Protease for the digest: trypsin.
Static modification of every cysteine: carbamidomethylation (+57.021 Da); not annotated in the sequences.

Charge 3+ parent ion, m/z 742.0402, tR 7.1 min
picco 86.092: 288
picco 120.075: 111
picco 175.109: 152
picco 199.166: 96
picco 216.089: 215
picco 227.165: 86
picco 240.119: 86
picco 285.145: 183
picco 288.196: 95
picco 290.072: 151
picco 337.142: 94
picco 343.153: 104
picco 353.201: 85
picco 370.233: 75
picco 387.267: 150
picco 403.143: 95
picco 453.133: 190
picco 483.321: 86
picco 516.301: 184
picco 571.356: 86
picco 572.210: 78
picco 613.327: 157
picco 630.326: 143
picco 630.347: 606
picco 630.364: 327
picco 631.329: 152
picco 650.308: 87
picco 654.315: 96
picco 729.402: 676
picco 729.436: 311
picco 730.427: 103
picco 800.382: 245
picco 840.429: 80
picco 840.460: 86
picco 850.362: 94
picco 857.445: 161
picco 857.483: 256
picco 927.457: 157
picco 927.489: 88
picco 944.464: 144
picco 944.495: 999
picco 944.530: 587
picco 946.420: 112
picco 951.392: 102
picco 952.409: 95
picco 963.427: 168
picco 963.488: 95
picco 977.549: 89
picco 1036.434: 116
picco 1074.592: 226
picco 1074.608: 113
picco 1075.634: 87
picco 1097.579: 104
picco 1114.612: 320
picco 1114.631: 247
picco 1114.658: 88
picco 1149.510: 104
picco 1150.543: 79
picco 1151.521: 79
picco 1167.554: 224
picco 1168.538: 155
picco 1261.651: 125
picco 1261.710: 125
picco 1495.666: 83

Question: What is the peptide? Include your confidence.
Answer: ILNGICEYFGISQVNEVLR
Probability: 99%

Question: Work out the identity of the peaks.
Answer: 288.196 is y2 | 370.233 is y3-17 | 387.267 is y3 | 516.301 is y4 | 613.327 is y5-17 | 630.364 is y5 | 631.329 is y11(2+) | 654.315 is b6-17 | 729.436 is y6 | 730.427 is y6+i | 800.382 is b7 | 840.460 is y7-17 | 857.445 is y14(2+) | 857.483 is y7 | 927.489 is y8-17 | 944.530 is y8 | 946.420 is b8-17 | 963.488 is b8 | 1097.579 is y10-17 | 1114.631 is y10 | 1149.510 is b10-18 | 1150.543 is b10-17 | 1167.554 is b10 | 1261.710 is y11 | 1495.666 is b13

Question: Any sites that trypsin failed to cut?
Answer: None were missed.